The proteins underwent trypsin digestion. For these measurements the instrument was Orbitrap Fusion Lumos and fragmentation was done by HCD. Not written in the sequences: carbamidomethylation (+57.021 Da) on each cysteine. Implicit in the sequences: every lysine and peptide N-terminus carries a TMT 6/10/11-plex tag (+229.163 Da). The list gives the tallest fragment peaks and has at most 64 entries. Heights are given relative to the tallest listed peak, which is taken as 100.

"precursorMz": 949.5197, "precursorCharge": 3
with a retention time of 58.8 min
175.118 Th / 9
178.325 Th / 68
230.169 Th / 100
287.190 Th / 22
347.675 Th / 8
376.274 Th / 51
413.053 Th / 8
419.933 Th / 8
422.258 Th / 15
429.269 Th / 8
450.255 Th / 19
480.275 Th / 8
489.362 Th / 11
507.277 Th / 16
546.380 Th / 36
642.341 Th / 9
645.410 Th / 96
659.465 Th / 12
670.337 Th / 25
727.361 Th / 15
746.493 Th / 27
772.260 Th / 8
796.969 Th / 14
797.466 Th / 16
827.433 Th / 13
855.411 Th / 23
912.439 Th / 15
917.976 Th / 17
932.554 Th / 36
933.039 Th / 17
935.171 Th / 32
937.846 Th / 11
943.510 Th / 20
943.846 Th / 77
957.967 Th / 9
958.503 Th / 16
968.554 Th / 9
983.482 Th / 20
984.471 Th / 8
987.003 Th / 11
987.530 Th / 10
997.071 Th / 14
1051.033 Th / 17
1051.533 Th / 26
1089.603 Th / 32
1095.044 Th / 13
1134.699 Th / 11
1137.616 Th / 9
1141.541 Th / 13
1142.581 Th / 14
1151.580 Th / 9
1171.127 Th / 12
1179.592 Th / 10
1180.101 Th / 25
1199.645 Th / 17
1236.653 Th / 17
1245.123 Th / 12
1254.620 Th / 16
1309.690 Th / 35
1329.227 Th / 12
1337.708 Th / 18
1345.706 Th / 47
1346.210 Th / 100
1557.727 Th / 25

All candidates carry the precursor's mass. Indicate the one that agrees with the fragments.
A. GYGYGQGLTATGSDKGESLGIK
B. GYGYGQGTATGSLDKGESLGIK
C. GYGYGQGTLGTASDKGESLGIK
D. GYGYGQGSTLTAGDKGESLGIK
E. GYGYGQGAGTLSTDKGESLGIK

GYGYGQGAGTLSTDKGESLGIK, listed as E.

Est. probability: 0.99
Explained peaks: 230.169 -> whole tag | 287.190 -> b1 | 376.274 -> y1 | 422.258 -> a2 | 429.269 -> y6-H2O²⁺ | 450.255 -> b2 | 489.362 -> y2 | 507.277 -> b3 | 546.380 -> y3 | 642.341 -> a4 | 645.410 -> y8²⁺ | 659.465 -> y4 | 670.337 -> b4 | 727.361 -> b5 | 746.493 -> y5 | 796.969 -> y11²⁺ | 797.466 -> y11²⁺+i | 855.411 -> b6 | 912.439 -> b7 | 932.554 -> y7 | 943.510 -> parent-H2O³⁺ | 943.846 -> parent-NH3³⁺ | 983.482 -> b8 | 1051.033 -> b17²⁺ | 1051.533 -> b17²⁺+i | 1141.541 -> b10 | 1142.581 -> b19-NH3²⁺ | 1179.592 -> b20²⁺ | 1180.101 -> b20²⁺+i | 1254.620 -> b11 | 1557.727 -> b14